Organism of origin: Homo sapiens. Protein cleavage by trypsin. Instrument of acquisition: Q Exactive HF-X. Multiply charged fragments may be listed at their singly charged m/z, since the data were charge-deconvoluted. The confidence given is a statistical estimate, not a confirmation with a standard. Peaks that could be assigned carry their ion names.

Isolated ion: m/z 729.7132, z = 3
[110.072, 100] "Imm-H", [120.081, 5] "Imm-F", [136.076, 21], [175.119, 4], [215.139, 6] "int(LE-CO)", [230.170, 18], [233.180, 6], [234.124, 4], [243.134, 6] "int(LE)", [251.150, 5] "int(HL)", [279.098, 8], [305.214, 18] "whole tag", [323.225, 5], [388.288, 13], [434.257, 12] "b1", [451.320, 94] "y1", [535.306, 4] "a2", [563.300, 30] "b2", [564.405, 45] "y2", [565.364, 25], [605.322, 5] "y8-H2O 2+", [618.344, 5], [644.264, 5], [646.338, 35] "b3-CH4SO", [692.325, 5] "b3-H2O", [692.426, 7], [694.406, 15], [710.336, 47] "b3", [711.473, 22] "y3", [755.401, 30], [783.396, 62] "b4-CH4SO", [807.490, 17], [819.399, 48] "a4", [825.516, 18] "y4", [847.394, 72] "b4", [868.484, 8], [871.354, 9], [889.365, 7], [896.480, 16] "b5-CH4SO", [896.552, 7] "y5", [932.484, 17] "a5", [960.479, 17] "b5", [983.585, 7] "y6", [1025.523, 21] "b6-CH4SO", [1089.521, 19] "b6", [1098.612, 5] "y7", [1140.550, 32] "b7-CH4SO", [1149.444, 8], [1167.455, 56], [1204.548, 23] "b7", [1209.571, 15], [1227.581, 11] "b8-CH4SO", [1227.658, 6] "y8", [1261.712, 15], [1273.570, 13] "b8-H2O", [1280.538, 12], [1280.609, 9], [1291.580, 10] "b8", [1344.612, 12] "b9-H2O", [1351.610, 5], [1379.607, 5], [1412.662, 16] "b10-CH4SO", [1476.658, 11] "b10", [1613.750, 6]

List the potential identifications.
#1 [TMTpro]-EEM[Oxidation]HLEDSANFIK[TMTpro] 0.99

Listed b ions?
b1, b2, b3, b4, b5, b6, b7, b8 and b10.

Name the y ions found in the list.
y1, y2, y3, y4, y5, y6, y7 and y8.

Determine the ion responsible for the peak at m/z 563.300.
Ion b2 is the peak at m/z 563.300: the first 2 residues (EE), charge 1+.

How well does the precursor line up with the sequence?
Since the calculated m/z is 729.7131, the error works out to +0.1 ppm.